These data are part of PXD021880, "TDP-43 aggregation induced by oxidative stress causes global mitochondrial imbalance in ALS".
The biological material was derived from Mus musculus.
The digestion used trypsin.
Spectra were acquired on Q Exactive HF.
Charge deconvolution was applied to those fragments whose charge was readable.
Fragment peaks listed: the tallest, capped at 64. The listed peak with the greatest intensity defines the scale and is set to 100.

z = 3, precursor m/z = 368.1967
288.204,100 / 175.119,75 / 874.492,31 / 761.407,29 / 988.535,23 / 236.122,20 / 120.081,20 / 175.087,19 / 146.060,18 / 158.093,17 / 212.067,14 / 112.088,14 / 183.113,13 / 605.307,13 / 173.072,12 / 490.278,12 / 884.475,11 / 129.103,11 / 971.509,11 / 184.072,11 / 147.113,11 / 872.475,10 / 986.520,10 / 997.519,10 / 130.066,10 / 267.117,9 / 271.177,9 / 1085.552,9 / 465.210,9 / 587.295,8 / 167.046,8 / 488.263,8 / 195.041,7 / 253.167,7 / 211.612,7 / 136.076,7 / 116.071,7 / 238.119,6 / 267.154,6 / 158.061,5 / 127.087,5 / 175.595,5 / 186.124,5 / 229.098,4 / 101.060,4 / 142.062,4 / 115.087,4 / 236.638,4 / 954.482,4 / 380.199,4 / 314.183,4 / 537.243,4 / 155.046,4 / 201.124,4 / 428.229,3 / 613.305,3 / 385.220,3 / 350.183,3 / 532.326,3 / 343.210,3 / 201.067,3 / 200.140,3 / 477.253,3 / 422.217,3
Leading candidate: NNLRDW[Oxidation]LR
Posterior probability: 90%
Mods: oxidation on W6 | Calculated monoisotopic mass: 1101.5679 Da | Error: +0.3 ppm | Intensity explained: 50%
Fragment annotation: y1 (175.12); y2 (288.20); y3 (490.28); y4 (605.31); y5 (761.41); y6 (874.49); y7 (988.54); b5 (613.31); y1-NH3 (158.09); y2-NH3 (271.18); y4-H2O (587.30); y7-NH3 (971.51); b2-NH3 (212.07); a3 (314.18); internal-LRD (385.22); imm. R-NH3 (112.09)